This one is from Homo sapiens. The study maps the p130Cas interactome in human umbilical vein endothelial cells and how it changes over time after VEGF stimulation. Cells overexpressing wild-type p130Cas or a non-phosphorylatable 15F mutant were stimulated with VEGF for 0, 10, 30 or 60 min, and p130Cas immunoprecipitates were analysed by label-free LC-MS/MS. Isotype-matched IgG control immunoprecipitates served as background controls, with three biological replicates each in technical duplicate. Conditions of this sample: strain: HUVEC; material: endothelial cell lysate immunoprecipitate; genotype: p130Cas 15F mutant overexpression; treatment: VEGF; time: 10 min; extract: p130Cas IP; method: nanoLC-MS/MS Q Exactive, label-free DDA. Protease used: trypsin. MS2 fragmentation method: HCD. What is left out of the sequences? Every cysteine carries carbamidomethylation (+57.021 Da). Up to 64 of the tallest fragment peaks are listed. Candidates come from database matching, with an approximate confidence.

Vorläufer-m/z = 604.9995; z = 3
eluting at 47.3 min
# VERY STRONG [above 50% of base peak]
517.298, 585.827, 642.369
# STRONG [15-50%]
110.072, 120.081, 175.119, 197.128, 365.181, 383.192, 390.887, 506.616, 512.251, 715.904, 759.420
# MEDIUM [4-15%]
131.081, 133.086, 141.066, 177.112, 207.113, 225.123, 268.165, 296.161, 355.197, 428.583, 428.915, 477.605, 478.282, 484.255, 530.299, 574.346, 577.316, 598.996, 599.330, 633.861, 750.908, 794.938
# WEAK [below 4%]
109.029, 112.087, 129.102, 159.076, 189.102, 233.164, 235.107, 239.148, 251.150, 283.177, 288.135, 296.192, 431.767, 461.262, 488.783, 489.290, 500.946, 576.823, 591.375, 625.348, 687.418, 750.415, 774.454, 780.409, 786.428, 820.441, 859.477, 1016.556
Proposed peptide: (pyro)-QLASFLHGNASLLFRR [high]
Backbone bonds with an ion: 10 of 15
Protein: Breast cancer anti-estrogen resistance protein 1 (BCAR1, P56945)
Protein positions: 592-607
Residues whose order the peaks leave open: Q1-L2, A10-L12, L13-R15
Peak annotations:
110.072	immonium H
112.087	immonium R-NH3
120.081	immonium F
131.081	AS-CO internal
141.066	AS-H2O internal
159.076	AS internal
175.119	y_1
197.128	a_2
207.113	b_2-H2O
225.123	b_2
235.107	SF internal
251.150	LH internal
268.165	a_3
296.161	b_3
296.192	y_4²⁺
355.197	a_4
365.181	b_4-H2O
383.192	b_4
431.767	y_7²⁺
461.262	y_3-NH3
488.783	y_8²⁺
506.616	y_13³⁺
512.251	b_5-H2O
517.298	y_9²⁺
574.346	y_4-NH3
576.823	y_10-H2O²⁺
577.316	y_10-NH3²⁺
585.827	y_10²⁺
591.375	y_4
598.996	prec-H2O³⁺
599.330	prec-NH3³⁺
633.861	y_11-NH3²⁺
642.369	y_11²⁺
715.904	y_12²⁺
750.415	y_13-H2O²⁺
750.908	y_13-NH3²⁺
759.420	y_13²⁺
774.454	y_6-NH3
780.409	b_7
786.428	y_14-NH3²⁺
794.938	y_14²⁺
1016.556	y_9-NH3